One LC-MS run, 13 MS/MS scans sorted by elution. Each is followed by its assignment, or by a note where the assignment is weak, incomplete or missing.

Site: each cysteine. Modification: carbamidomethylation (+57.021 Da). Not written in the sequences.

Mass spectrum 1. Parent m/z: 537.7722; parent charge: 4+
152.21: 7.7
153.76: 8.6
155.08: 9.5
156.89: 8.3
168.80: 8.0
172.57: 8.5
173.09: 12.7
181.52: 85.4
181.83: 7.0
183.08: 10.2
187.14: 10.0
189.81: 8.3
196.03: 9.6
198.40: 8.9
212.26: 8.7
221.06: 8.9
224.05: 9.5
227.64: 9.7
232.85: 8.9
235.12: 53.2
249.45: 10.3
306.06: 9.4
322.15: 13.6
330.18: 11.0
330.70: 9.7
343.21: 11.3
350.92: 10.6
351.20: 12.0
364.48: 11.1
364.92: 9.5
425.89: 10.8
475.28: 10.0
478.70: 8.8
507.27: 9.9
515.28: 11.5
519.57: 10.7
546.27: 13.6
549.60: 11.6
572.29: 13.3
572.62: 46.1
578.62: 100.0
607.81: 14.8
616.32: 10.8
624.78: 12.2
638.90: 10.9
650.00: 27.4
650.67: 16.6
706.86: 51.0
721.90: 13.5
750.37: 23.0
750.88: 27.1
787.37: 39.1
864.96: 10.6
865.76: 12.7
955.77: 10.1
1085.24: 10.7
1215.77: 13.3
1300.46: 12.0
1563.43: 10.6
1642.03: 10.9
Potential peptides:
1) EATLPHSPTADKLGGDGGTAPR [0.90]
Modifications: none
Formula: C90H146N28O33
Mass error: -0.5 ppm
Matched intensity: 37%
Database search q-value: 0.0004
Annotated peaks: 343.21 [y3]; 787.37 [y9]; 572.29 [y12++]; 607.81 [y13++]; 706.86 [y15++]; 750.37 [y16++]; 546.27 [y17+++]; 578.62 [y18+++]; 616.32 [y19+++]; 650.00 [y20+++]; 183.08 [b2-H2O]; 173.09 [a2]; 322.15 [int PHS]; 750.88 [y16++ 13C]

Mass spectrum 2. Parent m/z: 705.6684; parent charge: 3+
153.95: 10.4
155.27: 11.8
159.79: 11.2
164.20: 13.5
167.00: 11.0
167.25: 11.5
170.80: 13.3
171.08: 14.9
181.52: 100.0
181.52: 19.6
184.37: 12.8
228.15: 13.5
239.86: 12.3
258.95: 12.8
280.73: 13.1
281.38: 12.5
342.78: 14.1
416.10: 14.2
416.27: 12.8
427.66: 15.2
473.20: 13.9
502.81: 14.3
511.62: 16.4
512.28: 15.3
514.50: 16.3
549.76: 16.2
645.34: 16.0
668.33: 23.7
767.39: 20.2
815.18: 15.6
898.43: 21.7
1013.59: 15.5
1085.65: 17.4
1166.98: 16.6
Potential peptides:
1) ESVETKNQAETMVYQTEK [0.60]
2) none of these [0.40]
Annotated peaks: 668.33 [y5]; 767.39 [y6]; 898.43 [y7]; 549.76 [b10-H2O++]

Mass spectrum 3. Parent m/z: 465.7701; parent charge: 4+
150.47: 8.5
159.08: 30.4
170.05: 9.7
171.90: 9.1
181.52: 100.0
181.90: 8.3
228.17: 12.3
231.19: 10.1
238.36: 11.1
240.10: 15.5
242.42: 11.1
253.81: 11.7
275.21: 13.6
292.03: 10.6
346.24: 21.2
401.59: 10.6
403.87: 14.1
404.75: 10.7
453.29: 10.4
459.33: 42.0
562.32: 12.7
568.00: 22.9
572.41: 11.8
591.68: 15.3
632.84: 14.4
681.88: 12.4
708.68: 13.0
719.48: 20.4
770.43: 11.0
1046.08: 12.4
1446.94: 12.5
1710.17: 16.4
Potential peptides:
1) SAVKLEQEQQFLIAKK [0.90]
Modifications: none
Formula: C84H142N22O25
Mass error: -0.2 ppm
Matched intensity: 33%
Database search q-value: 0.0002
Annotated peaks: 275.21 [y2]; 346.24 [y3]; 459.33 [y4]; 572.41 [y5]; 719.48 [y6]; 568.00 [y14+++]; 591.68 [y15+++]; 159.08 [b2]

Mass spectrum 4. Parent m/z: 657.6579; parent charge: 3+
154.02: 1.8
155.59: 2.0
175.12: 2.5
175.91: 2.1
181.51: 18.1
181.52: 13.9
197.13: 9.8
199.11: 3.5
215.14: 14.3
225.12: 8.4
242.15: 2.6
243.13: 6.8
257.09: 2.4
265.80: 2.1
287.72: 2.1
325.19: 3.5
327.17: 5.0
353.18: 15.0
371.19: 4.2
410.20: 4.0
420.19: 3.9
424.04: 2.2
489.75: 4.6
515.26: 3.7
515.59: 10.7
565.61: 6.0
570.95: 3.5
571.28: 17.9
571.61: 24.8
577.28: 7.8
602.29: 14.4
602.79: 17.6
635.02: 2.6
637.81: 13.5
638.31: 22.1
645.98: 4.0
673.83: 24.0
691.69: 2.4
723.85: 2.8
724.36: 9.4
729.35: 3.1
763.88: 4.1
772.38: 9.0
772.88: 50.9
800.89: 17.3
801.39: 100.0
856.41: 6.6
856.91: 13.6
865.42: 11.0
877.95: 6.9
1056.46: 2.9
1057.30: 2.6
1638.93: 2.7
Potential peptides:
1) ELQGPTAAPEMSVEEARR [0.90]
Modifications: none
Formula: C81H135N25O30S
Mass error: -0.4 ppm
Matched intensity: 26%
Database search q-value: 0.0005
Annotated peaks: 175.12 [y1]; 602.29 [y10++]; 637.81 [y11++]; 723.85 [y13++]; 772.38 [y14++]; 800.89 [y15++]; 243.13 [b2]; 371.19 [b3]; 856.41 [y16-NH3++]; 225.12 [b2-H2O]; 353.18 [b3-H2O]; 410.20 [b4-H2O]; 215.14 [a2]; 327.17 [int GPTA]; 602.79 [y10++ 13C]

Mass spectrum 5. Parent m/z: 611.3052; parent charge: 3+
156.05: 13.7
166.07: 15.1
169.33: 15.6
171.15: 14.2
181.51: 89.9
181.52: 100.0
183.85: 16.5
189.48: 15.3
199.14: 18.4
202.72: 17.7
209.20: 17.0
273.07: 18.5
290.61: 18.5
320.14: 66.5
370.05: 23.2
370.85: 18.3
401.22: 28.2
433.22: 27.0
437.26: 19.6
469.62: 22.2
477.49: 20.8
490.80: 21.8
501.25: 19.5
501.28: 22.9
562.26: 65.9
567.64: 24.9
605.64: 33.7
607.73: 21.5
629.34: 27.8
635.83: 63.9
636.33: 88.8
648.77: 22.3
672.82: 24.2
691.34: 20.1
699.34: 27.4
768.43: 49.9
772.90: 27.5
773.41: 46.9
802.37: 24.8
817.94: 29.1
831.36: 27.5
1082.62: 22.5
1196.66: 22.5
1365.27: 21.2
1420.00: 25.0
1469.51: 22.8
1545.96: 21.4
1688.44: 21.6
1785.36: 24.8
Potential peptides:
1) [Gln->pyro-Glu]-QAHLEPGDSLTAHVM[Oxidation]VK [0.90]
Modifications: cyclisation to pyroglutamate on the N-terminus and oxidation on M15
Formula: C79H126N22O26S
Mass error: +0.2 ppm
Matched intensity: 32%
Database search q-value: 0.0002
Annotated peaks: 629.34 [y5]; 401.22 [y7++]; 501.28 [y9++]; 635.83 [y12++]; 320.14 [b3]; 433.22 [b4]; 562.26 [b5]; 831.36 [b8]; 691.34 [y13-H2O++]; 605.64 [prec-NH3+++]; 636.33 [y12++ 13C]

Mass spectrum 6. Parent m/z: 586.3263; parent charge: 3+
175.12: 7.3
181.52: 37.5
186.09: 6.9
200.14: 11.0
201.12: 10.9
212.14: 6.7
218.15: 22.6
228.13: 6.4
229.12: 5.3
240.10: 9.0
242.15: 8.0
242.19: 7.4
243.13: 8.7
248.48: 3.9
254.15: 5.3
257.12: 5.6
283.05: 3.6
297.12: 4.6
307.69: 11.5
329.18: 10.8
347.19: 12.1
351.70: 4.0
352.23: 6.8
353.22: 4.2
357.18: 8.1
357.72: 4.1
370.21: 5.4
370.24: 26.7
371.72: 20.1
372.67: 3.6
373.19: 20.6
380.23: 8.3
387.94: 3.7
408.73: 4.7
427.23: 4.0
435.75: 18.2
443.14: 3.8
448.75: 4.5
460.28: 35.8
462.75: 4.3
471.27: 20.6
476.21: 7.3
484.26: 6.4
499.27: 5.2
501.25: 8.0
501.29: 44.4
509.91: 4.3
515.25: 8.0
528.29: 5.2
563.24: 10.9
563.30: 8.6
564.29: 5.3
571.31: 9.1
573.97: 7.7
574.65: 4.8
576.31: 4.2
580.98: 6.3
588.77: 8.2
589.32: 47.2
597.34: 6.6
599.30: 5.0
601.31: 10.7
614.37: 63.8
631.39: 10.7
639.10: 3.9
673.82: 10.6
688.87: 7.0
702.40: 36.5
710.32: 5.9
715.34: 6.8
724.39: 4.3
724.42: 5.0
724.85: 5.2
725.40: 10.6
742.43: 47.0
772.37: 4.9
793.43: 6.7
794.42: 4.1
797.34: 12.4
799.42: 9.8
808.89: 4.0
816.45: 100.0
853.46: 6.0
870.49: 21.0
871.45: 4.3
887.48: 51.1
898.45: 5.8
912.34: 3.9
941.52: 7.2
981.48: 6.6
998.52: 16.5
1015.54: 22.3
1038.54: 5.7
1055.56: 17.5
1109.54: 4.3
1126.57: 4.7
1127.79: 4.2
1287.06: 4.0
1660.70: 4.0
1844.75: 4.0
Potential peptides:
1) KLQMLQQANLELEAK [0.99]
Modifications: none
Formula: C76H133N21O24S
Mass error: +1.0 ppm
Matched intensity: 73%
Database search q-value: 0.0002
Annotated peaks: 218.15 [y2]; 347.19 [y3]; 460.28 [y4]; 589.32 [y5]; 702.40 [y6]; 351.70 [y6++]; 816.45 [y7]; 408.73 [y7++]; 887.48 [y8]; 1015.54 [y9]; 242.19 [b2]; 370.24 [b3]; 501.29 [b4]; 614.37 [b5]; 307.69 [b5++]; 742.43 [b6]; 371.72 [b6++]; 870.49 [b7]; 435.75 [b7++]; 941.52 [b8]; 471.27 [b8++]; 1055.56 [b9]; 528.29 [b9++]; 200.14 [y2-H2O]; 201.12 [y2-NH3]; 329.18 [y3-H2O]; 571.31 [y5-H2O]; 799.42 [y7-NH3]; 998.52 [y9-NH3]; 499.27 [y9-H2O++]; 1126.57 [y10-NH3]; 563.30 [y10-H2O++]; 352.23 [b3-H2O]; 353.22 [b3-NH3]; 484.26 [b4-NH3]; 597.34 [b5-NH3]; 724.42 [b6-H2O]; 725.40 [b6-NH3]; 853.46 [b7-NH3]; 427.23 [b7-NH3++]; 462.75 [b8-NH3++]; 1038.54 [b9-NH3]; 576.31 [b10-NH3++]; 186.09 [int AN]; 228.13 [int NL]; 242.15 [int LQ]; 243.13 [int LE]; 257.12 [int QQ]; 357.18 [int NLE]; 370.21 [int LQQ]; 373.19 [int LQM]; 501.25 [int QMLQ]

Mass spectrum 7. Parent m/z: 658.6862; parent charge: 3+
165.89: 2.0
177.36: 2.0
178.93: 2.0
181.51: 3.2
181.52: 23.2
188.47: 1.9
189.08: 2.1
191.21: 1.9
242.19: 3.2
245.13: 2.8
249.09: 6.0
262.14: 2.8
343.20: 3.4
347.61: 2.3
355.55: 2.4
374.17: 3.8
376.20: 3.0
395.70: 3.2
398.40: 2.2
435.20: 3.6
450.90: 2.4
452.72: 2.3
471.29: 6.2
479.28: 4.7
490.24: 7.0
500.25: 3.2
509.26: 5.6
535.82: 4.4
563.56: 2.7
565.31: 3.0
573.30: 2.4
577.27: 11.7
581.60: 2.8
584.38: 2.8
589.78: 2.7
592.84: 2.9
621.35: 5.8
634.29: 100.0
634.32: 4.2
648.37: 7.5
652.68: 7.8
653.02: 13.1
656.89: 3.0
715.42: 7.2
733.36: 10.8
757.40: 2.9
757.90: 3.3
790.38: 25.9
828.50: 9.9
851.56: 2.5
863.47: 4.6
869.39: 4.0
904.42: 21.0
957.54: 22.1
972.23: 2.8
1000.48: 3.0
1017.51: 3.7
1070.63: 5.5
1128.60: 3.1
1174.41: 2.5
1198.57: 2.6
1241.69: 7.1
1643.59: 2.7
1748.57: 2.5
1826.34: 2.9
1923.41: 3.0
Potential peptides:
1) IKTQLMIEINGVGSNNSR [0.99]
Modifications: none
Formula: C82H144N26O28S
Mass error: +0.2 ppm
Matched intensity: 71%
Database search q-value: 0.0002
Annotated peaks: 376.20 [y3]; 490.24 [y4]; 577.27 [y5]; 634.29 [y6]; 733.36 [y7]; 790.38 [y8]; 395.70 [y8++]; 904.42 [y9]; 452.72 [y9++]; 1017.51 [y10]; 509.26 [y10++]; 242.19 [b2]; 471.29 [b4]; 584.38 [b5]; 715.42 [b6]; 828.50 [b7]; 957.54 [b8]; 479.28 [b8++]; 1070.63 [b9]; 535.82 [b9++]; 592.84 [b10++]; 1241.69 [b11]; 621.35 [b11++]; 1000.48 [y10-NH3]; 500.25 [y10-H2O++]; 652.68 [prec-H2O+++]; 653.02 [prec-NH3+++]; 245.13 [int LM]; 343.20 [int TQL]; 374.17 [int MIE]

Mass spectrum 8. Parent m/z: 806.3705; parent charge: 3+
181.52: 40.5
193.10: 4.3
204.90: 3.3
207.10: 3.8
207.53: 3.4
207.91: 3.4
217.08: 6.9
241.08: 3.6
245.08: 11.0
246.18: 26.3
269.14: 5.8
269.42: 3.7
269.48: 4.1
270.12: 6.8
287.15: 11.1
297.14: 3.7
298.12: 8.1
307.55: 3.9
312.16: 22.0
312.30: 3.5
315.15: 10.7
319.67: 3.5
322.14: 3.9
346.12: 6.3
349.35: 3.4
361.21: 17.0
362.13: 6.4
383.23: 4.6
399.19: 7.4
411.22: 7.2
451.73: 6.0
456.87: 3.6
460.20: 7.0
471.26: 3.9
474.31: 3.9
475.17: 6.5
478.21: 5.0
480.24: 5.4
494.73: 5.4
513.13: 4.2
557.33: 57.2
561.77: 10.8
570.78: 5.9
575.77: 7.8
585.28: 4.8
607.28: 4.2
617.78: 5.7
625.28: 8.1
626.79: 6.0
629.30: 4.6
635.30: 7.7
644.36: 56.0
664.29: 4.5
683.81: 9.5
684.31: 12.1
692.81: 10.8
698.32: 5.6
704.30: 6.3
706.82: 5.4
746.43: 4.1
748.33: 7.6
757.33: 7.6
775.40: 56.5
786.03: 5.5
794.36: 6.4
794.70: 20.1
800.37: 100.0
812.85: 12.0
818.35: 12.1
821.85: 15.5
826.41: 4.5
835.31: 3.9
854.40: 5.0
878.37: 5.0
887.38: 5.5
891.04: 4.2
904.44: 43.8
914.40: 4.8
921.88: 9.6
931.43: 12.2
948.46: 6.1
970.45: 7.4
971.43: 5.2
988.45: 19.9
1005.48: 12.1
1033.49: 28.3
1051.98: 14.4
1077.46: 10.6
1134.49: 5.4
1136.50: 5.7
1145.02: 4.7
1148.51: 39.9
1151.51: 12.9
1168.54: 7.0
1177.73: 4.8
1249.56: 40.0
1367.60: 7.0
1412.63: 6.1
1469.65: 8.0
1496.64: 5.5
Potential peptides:
1) QWYKDNLGYTDEEMSPVDVK [0.99]
Modifications: none
Formula: C107H157N25O37S
Mass error: +0.2 ppm
Matched intensity: 78%
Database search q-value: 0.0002
Annotated peaks: 246.18 [y2]; 361.21 [y3]; 557.33 [y5]; 644.36 [y6]; 775.40 [y7]; 904.44 [y8]; 1033.49 [y9]; 1148.51 [y10]; 1249.56 [y11]; 625.28 [y11++]; 1412.63 [y12]; 706.82 [y12++]; 1469.65 [y13]; 970.45 [y17++]; 1051.98 [y18++]; 1145.02 [y19++]; 315.15 [b2]; 478.21 [b3]; 948.46 [b7]; 1005.48 [b8]; 1168.54 [b9]; 635.30 [b10++]; 692.81 [b11++]; 757.33 [b12++]; 821.85 [b13++]; 887.38 [b14++]; 1136.50 [y19-NH3++]; 297.14 [b2-H2O]; 298.12 [b2-NH3]; 460.20 [b3-H2O]; 704.30 [b5-NH3]; 818.35 [b6-NH3]; 931.43 [b7-NH3]; 988.45 [b8-NH3]; 494.73 [b8-NH3++]; 1151.51 [b9-NH3]; 575.77 [b9-H2O++]; 626.79 [b10-NH3++]; 1367.60 [b11-NH3]; 683.81 [b11-H2O++]; 1496.64 [b12-NH3]; 748.33 [b12-H2O++]; 812.85 [b13-H2O++]; 878.37 [b14-H2O++]; 921.88 [b15-H2O++]; 1077.46 [b18-H2O++]; 287.15 [a2]; 800.37 [prec-H2O+++]; 217.08 [int TD]; 245.08 [int DE]; 312.16 [int PVD]; 322.14 [int GYT]; 346.12 [int TDE]; 399.19 [int SPVD]; 411.22 [int PVDV]; 471.26 [int KDNL]; 475.17 [int TDEE]; 684.31 [b11-H2O++ 13C]

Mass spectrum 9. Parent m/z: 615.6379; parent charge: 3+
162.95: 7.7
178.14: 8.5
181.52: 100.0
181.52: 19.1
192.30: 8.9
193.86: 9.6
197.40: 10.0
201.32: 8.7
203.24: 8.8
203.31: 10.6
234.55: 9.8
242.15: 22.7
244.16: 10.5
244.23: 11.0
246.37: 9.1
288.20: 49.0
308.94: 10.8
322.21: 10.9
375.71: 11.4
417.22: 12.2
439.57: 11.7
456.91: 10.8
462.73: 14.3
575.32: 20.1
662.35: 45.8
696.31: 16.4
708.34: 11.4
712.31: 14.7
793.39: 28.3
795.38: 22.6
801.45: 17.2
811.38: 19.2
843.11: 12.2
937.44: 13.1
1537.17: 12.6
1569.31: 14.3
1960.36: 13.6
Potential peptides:
1) EHAM[Oxidation]AVGVLQMSTADIR [0.85]
2) none of these [0.15]
Modifications: oxidation on M4
Formula: C76H129N23O26S2
Mass error: -0.1 ppm
Matched intensity: 30%
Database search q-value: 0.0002
Annotated peaks: 288.20 [y2]; 575.32 [y5]; 662.35 [y6]; 793.39 [y7]; 712.31 [b7]; 811.38 [b8]; 462.73 [b9++]

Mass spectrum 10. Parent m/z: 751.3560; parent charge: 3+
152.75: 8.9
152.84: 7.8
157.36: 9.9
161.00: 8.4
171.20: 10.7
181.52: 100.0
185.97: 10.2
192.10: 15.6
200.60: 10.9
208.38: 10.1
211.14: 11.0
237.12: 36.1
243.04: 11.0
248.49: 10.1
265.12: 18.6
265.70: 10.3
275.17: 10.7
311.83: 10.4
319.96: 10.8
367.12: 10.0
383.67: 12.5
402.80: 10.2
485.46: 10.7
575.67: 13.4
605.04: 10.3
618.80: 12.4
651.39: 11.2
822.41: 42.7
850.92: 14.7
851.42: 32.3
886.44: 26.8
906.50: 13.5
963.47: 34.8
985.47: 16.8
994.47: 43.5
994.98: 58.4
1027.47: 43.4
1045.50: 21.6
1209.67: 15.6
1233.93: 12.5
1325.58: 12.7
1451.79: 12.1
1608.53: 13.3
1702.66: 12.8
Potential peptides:
1) YTSEAGPIMFKPTMM[Oxidation]FQTR [0.50]
2) YTSEAGPIMFKPTM[Oxidation]MFQTR [0.35]
Annotated peaks, assuming the first: 1027.47 [y8]; 822.41 [y13++]; 850.92 [y14++]; 886.44 [y15++]; 994.47 [y17++]; 265.12 [b2]; 963.47 [y8-CH4SO]; 985.47 [y17-H2O++]; 237.12 [a2]; 994.98 [y17++ 13C]

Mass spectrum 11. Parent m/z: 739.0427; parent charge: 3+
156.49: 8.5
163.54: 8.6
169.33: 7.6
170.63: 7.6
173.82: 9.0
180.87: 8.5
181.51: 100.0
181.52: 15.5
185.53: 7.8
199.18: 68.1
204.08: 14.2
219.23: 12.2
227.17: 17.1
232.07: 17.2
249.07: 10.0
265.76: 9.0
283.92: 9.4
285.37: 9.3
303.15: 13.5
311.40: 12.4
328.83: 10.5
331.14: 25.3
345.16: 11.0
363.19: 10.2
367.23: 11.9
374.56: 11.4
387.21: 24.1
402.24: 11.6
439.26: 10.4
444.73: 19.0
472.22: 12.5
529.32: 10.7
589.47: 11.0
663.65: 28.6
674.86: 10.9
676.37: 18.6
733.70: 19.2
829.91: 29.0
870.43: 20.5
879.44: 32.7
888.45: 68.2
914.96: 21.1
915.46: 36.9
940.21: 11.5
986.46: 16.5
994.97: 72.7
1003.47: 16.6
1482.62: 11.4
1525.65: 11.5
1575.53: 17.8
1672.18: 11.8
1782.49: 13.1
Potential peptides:
1) LICAVGDKINQDPDMGDLLK [0.90]
Modifications: only the fixed ones
Formula: C94H159N25O32S2
Mass error: +1.7 ppm
Matched intensity: 53%
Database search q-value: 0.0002
Annotated peaks: 676.37 [y6]; 888.45 [y8]; 444.73 [y8++]; 1003.47 [y9]; 829.91 [y15++]; 879.44 [y16++]; 914.96 [y17++]; 994.97 [y18++]; 663.65 [y18+++]; 227.17 [b2]; 387.21 [b3]; 870.43 [y8-H2O]; 199.18 [a2]; 204.08 [int CA-CO]; 232.07 [int CA]; 331.14 [int CAV]; 345.16 [int ICA]; 915.46 [y17++ 13C]

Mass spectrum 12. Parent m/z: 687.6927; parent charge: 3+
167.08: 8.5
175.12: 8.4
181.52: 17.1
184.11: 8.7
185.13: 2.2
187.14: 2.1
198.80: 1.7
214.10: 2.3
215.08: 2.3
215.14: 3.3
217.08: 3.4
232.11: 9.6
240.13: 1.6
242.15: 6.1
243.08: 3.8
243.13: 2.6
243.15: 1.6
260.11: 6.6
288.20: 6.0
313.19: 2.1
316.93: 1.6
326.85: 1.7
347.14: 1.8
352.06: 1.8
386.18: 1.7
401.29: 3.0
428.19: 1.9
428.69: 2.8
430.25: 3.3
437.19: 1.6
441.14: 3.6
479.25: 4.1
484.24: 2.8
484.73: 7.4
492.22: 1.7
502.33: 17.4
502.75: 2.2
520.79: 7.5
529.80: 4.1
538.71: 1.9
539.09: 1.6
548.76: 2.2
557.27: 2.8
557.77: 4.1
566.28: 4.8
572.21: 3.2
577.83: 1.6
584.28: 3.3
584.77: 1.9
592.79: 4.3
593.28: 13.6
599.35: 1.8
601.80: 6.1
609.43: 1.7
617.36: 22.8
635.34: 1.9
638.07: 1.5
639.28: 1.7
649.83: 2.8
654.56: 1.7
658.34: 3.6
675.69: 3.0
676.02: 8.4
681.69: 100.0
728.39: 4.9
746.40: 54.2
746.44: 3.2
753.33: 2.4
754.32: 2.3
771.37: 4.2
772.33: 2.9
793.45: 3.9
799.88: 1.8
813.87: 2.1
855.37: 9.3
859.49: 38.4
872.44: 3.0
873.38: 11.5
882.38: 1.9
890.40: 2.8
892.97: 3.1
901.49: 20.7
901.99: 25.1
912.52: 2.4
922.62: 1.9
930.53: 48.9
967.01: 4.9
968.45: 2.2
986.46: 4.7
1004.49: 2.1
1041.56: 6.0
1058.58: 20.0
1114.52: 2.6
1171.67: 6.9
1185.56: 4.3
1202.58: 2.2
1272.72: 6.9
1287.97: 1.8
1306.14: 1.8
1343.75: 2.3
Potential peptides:
1) QMSENKATLQALEDTLLR [0.99]
Modifications: none
Formula: C86H149N25O31S
Mass error: -0.5 ppm
Matched intensity: 80%
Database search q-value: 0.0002
Annotated peaks: 175.12 [y1]; 288.20 [y2]; 401.29 [y3]; 502.33 [y4]; 617.36 [y5]; 746.40 [y6]; 859.49 [y7]; 430.25 [y7++]; 930.53 [y8]; 1058.58 [y9]; 529.80 [y9++]; 1171.67 [y10]; 1272.72 [y11]; 1343.75 [y12]; 793.45 [y14++]; 901.49 [y16++]; 967.01 [y17++]; 260.11 [b2]; 347.14 [b3]; 890.40 [b8]; 566.28 [b10++]; 1202.58 [b11]; 601.80 [b11++]; 658.34 [b12++]; 599.35 [y5-H2O]; 728.39 [y6-H2O]; 912.52 [y8-H2O]; 1041.56 [y9-NH3]; 520.79 [y9-H2O++]; 577.83 [y10-NH3++]; 892.97 [y16-NH3++]; 243.08 [b2-NH3]; 572.21 [b5-H2O]; 772.33 [b7-NH3]; 386.18 [b7-H2O++]; 873.38 [b8-NH3]; 437.19 [b8-NH3++]; 986.46 [b9-NH3]; 1114.52 [b10-NH3]; 557.27 [b10-H2O++]; 557.77 [b10-NH3++]; 1185.56 [b11-NH3]; 592.79 [b11-H2O++]; 593.28 [b11-NH3++]; 649.83 [b12-NH3++]; 771.37 [b14-H2O++]; 232.11 [a2]; 681.69 [prec-H2O+++]; 185.13 [int AL]; 187.14 [int TL-CO]; 215.14 [int TL]; 217.08 [int SE]; 242.15 [int LQ]; 243.13 [int LE]; 243.15 [int NK]; 313.19 [int LQA]; 901.99 [y16++ 13C]

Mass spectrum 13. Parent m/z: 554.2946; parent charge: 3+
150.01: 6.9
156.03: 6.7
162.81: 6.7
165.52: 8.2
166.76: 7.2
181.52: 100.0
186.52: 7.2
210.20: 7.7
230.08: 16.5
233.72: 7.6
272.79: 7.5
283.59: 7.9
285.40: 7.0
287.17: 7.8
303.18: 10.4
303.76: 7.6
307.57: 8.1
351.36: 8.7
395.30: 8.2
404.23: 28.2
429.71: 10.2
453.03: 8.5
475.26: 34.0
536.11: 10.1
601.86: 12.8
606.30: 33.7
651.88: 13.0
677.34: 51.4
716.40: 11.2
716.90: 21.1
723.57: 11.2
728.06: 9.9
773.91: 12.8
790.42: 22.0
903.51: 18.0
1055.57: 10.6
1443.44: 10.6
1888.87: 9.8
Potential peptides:
1) NDETLGKLLAMATAGR [0.99]
Modifications: none
Formula: C69H121N21O24S
Mass error: +0.3 ppm
Matched intensity: 45%
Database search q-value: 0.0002
Annotated peaks: 303.18 [y3]; 404.23 [y4]; 475.26 [y5]; 606.30 [y6]; 677.34 [y7]; 790.42 [y8]; 903.51 [y9]; 651.88 [y13++]; 716.40 [y14++]; 773.91 [y15++]; 230.08 [b2]; 1055.57 [b10]

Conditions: The sample analysed here came from Chlamydomonas reinhardtii. Protease for the digest: trypsin. These spectra were measured on Orbitrap Eclipse.